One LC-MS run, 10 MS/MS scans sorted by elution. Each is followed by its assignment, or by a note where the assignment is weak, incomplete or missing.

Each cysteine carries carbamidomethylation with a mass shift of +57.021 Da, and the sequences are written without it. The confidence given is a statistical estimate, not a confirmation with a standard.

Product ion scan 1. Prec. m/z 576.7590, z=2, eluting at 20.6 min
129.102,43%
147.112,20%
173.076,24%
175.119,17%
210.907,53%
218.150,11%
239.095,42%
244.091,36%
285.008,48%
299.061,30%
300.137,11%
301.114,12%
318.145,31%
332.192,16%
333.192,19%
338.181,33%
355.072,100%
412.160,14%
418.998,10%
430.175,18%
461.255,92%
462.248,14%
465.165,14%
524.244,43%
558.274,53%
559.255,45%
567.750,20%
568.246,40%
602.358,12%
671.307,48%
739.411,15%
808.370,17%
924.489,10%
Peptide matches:
- QSEHFGEYR, 95%
Molecular formula: C50H69N15O17; Calculated mass: 1151.4996 Da; Protein match: tRNA synthetase, class I (BruAb1_1635, Q57BM9); Location: 76-84; Observed mass: 1151.503 Da
Peak labels: 175.12 [y1] | 338.18 [y2] | 524.24 [y4] | 567.75 [precursor-H2O 2+] | 568.25 [precursor-NH3 2+] | 671.31 [y5] | 808.37 [y6]

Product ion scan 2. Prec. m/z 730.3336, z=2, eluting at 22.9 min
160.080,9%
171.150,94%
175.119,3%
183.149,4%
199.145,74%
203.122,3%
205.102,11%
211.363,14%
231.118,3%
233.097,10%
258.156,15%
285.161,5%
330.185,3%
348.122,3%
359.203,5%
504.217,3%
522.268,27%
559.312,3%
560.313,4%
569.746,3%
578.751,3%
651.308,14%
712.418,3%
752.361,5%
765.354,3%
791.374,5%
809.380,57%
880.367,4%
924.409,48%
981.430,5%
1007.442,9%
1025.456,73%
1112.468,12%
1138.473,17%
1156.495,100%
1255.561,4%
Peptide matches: none found
Observed mass: 1458.653 Da

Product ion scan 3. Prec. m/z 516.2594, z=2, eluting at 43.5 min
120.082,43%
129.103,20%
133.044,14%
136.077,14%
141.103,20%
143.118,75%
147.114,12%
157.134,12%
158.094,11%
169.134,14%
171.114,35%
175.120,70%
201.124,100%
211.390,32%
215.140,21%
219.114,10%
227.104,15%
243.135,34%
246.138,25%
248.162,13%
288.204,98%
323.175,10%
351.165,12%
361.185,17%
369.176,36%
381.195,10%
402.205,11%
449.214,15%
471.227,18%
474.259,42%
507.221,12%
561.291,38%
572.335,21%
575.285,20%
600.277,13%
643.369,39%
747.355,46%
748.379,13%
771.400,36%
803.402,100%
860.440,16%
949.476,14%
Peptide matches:
- DICAFHLR, 90%
Molecular formula: C45H70N14O12S; Calculated mass: 1030.5018 Da; Protein match: Acetyltransferase, GNAT family (BruAb1_0126, Q57FP3); Location: 47-54; Observed mass: 1030.504 Da
Peak labels: 120.08 [imm(F)] | 133.04 [imm(C(cam))] | 158.09 [y1-NH3] | 175.12 [y1] | 201.12 [a2] | 219.11 [internal AF] | 288.20 [y2] | 402.21 [y6 2+] | 572.34 [y4] | 643.37 [y5] | 803.40 [y6]

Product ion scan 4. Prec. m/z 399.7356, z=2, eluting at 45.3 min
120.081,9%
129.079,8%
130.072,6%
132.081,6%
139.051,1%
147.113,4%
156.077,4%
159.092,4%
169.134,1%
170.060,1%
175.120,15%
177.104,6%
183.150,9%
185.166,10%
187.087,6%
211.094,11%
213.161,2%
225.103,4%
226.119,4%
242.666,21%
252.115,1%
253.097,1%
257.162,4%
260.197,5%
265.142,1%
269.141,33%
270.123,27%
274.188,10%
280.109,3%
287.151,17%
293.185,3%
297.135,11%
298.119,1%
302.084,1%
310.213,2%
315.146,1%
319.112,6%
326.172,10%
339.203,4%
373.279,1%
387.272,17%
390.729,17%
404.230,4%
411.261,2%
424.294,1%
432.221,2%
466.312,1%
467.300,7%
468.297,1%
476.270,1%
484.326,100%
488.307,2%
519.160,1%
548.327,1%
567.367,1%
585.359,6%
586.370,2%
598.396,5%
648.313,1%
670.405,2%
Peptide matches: none found
Observed mass: 797.457 Da

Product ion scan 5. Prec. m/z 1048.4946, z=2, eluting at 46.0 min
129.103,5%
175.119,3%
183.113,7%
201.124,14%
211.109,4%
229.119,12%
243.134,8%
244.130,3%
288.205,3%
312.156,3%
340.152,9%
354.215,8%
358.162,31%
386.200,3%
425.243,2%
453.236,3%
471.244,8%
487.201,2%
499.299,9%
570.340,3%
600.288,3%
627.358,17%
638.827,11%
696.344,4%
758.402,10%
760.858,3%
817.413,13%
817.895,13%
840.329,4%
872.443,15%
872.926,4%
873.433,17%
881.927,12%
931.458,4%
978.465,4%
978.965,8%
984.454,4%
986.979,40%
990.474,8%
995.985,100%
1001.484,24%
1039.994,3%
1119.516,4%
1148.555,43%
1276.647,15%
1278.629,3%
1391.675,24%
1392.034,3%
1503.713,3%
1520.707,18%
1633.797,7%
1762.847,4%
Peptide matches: no peptide assigned
Observed mass: 2094.975 Da

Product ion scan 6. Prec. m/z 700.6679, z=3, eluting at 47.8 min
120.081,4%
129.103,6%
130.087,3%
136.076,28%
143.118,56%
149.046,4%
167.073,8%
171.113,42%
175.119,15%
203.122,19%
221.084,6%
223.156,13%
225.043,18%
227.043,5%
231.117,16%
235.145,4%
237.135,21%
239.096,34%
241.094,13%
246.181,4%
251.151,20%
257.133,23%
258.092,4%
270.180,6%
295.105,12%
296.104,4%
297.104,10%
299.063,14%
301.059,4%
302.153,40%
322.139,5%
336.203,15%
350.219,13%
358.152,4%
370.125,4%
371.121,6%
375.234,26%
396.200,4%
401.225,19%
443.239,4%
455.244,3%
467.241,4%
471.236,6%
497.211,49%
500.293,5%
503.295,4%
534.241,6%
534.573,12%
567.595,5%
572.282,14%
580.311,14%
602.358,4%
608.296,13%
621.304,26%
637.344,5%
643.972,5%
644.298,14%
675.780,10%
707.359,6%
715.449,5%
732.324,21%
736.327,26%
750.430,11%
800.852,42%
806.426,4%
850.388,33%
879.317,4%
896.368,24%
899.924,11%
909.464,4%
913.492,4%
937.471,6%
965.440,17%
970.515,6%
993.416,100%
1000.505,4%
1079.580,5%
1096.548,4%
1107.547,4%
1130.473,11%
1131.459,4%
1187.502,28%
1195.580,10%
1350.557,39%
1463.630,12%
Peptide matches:
- AVMVVHLYGHPCDMDSIR, 99%
Molecular formula: C90H142N26O26S3; Calculated mass: 2098.9751 Da; Protein match: GDP-perosamine synthase (BruAb1_0544, Q57EK4); Location: 123-140; Observed mass: 2098.982 Da
Peak labels: 136.08 [imm(Y)] | 143.12 [a2] | 171.11 [b2] | 175.12 [y1] | 203.12 [internal VM-CO] | 223.16 [internal HL-CO] | 231.12 [internal VM] | 237.14 [internal VH] | 251.15 [internal HL] | 258.09 [internal PC] | 302.15 [b3] | 336.20 [internal VVH] | 350.22 [internal VHL] | 358.15 [internal YGH] | 375.23 [y3] | 401.23 [b4] | 467.24 [internal MVVH] | 471.24 [internal HLYG] | 497.21 [y8 2+] | 500.29 [b5] | 621.30 [y5] | 637.34 [b6] | 675.78 [y11 2+] | 732.32 [y12 2+] | 736.33 [y6] | 750.43 [b7] | 800.85 [y13 2+] | 850.39 [y14 2+] | 896.37 [y7] | 899.92 [y15 2+] | 913.49 [b8] | 965.44 [y16 2+] | 970.52 [b9] | 993.42 [y8] | 1130.47 [y9] | 1187.50 [y10] | 1350.56 [y11] | 1463.63 [y12]

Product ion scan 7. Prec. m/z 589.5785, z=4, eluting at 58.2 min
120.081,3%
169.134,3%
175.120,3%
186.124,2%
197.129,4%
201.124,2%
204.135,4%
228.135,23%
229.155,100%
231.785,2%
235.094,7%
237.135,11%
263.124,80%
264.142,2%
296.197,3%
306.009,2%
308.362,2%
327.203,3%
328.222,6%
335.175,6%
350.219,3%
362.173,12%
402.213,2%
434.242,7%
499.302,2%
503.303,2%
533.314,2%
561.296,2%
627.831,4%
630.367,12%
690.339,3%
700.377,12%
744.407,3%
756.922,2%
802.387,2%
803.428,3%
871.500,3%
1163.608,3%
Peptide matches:
- VHLSLTANPSHLEIVNPVVMGK, 90%
Molecular formula: C105H175N29O30S; Calculated mass: 2354.2780 Da; Protein match: 2-oxoglutarate dehydrogenase E1 component (sucA, Q57AX5); Location: 359-380; Observed mass: 2354.285 Da
Peak labels: 186.12 [y2-H2O] | 204.14 [y2] | 237.14 [b2] | 335.18 [y3] | 350.22 [b3] | 434.24 [y4] | 533.31 [y5] | 630.37 [y6] | 700.38 [b13 2+] | 744.41 [y7] | 756.92 [b14 2+]

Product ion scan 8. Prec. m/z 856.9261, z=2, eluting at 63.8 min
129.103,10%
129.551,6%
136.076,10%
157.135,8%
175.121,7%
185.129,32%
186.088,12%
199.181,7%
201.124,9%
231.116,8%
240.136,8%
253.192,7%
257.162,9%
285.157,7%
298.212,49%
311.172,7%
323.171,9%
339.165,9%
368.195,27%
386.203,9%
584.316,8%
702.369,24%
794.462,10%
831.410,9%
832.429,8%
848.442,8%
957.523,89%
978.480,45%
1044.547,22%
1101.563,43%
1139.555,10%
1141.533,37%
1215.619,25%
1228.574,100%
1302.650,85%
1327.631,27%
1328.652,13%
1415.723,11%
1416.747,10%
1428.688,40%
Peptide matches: no peptide assigned
Observed mass: 1711.838 Da
Several fragments fit a peptide of similar m/z: LAILSNGSPAMLEAAVR (2+, m/z 856.98): 175.12 [y1] | 185.13 [b2] | 298.21 [b3] | 957.52 [y9] | 1044.55 [y10] | 1215.62 [y12] | 1302.65 [y13] | 1415.72 [y14]

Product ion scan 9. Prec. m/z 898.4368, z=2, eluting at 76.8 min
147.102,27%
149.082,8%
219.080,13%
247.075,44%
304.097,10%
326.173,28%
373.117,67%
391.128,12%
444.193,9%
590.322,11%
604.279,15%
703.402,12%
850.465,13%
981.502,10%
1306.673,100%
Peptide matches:
- DMGSVPDLMFIIDTNK, 99%
Molecular formula: C78H126N18O26S2; Calculated mass: 1794.8532 Da; Protein match: Small ribosomal subunit protein uS2 (rpsB, Q57CX7); Location: 154-169; Observed mass: 1794.859 Da
Peak labels: 219.08 [a2] | 247.08 [b2] | 304.10 [b3] | 326.17 [internal PDL] | 373.12 [b4-H2O] | 391.13 [b4] | 590.32 [y5] | 604.28 [internal PDLMF] | 703.40 [y6] | 850.47 [y7] | 981.50 [y8] | 1306.67 [y11]

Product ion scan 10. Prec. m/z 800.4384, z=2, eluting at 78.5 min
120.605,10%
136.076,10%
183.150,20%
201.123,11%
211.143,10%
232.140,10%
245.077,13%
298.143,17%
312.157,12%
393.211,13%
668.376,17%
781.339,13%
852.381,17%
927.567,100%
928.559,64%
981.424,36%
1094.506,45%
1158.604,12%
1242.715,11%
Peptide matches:
- EDIDSLPVLMNLIK, 60%
Observed mass: 1598.862 Da
Peak labels: 245.08 [b2] | 668.38 [internal PVLMNL] | 927.57 [y8] | 1242.72 [y11]

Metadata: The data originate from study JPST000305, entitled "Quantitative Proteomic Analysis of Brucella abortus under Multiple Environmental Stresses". Organism of origin: Brucella abortus. Cells were washed, sonicated in lysis buffer, then proteins were reduced, alkylated and trypsin-digested in solution. Nano-LC C18, 195 min gradient, Q Exactive HF, data-dependent top-15 HCD, label-free quantification with Proteome Discoverer/SEQUEST. The sample: strain: 104-M; material: cells. The protease here was trypsin.